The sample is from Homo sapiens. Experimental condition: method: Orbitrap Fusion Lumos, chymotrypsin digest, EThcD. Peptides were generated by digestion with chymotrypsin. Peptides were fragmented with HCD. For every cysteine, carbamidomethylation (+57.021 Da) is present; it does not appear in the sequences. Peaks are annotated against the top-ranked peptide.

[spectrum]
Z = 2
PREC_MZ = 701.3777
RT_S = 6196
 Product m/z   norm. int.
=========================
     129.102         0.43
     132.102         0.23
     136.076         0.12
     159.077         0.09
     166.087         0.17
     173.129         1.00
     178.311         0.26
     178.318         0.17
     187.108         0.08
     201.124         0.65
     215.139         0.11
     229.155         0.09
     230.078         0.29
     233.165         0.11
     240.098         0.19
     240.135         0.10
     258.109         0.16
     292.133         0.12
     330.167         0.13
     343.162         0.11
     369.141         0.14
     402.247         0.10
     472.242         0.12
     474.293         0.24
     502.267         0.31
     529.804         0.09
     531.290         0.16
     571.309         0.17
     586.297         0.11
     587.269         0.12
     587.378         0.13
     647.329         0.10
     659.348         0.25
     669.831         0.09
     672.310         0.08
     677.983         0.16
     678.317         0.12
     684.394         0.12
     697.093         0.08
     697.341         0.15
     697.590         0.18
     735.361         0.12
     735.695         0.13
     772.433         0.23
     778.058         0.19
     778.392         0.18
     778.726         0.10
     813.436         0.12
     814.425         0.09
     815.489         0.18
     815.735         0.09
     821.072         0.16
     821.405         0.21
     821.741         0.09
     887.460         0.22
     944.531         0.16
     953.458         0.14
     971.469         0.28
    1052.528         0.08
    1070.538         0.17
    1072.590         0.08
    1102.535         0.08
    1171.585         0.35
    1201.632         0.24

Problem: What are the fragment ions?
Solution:
y1	132.102
a2	173.129
b2	201.124
b3	330.167
DLKD internal	472.242
y4	474.293
b10++	586.297
b5	587.269
y5	587.378
y6-H2O	684.394
y7	815.489
y8	944.531
y9	1072.590
b10	1171.585
y10	1201.632

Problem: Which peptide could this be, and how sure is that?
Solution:
- TVEQEIDLKDVL: very high, 99%

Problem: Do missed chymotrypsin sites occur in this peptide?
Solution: It contains 1, located after L8.